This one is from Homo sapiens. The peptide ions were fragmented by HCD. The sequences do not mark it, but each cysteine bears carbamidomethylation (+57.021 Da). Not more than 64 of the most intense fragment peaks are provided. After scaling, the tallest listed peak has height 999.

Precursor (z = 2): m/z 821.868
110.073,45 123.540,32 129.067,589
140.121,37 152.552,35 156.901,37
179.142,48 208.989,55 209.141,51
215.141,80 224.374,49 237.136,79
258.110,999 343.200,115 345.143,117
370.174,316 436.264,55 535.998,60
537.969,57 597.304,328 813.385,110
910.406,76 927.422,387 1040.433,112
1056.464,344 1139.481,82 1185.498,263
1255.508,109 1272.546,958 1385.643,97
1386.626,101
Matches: {"GAEISEENSEGGLHVD": "99%"}
Monoisotopic mass: 1641.7118 Da
Intensity explained: 82%
Bond coverage: 9 of 15
Organism: Homo sapiens
Stretches of unproven order: G1-A2, S9-E10, G11-L13, H14-D16
Fragment matches: 258.11 -> b3, 1272.55 -> y12, 129.07 -> b2, 927.42 -> y9, 1056.46 -> y10, 597.30 -> y6, 370.17 -> y3, 1185.50 -> y11, 813.39 -> y8, 1255.51 -> y12-NH3, 1385.64 -> y13, 237.14 -> int. HV, 910.41 -> y9-NH3, 209.14 -> int. HV-CO, 110.07 -> immonium H